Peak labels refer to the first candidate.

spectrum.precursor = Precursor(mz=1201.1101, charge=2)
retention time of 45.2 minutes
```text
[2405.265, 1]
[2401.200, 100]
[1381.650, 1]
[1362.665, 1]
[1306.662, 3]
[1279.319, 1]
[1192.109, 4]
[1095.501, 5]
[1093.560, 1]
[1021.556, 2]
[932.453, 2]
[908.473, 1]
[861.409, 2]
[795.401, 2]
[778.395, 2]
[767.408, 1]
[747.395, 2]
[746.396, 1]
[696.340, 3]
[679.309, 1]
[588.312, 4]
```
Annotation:
| m/z | ion |
|---|---|
| 588.31 | y5 |
| 861.41 | y8 +DGT |
| 932.45 | y9 +A |
| 1095.50 | y10 +Y |
| 1093.56 | y22++ |
| 696.34 | b8 |
| 795.40 | b9 +V |
| 908.47 | b10 +I |
| 1021.56 | b11 +L |
| 679.31 | b8-NH3 |
| 767.41 | a9 |
| 1192.11 | precursor-H2O++ |
| 2401.20 | precursor |
Match: NTLVN(-nh3)GGGVILEGVYADGTPNTTR
Certainty: 30%
Other possibilities: N(-nh3)TLVNGGGVILEGVYADGTPNTTR 5%
Localization is not certain.
Measured neutral mass: 2400.206 Da

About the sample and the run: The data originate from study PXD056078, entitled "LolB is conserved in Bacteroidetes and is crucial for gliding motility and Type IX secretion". organism=Flavobacterium johnsoniae. The proteins were cleaved with trypsin. The instrument used was timsTOF Pro.